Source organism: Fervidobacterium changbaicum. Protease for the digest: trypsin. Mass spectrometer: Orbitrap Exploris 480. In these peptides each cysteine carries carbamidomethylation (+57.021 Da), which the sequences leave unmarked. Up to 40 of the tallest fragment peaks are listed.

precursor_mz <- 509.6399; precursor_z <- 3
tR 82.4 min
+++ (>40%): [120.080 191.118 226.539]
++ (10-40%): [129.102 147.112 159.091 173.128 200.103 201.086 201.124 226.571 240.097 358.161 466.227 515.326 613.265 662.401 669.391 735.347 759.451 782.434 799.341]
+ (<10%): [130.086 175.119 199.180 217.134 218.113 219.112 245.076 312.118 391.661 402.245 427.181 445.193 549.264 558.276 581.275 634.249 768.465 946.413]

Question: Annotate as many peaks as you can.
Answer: 120.080 -> imm(F), 175.119 -> y1, 402.245 -> y3, 515.326 -> y4, 662.401 -> y5, 669.391 -> b6, 759.451 -> y6, 768.465 -> b7

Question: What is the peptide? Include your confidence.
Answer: KLNVVDVPFLLNR (99%)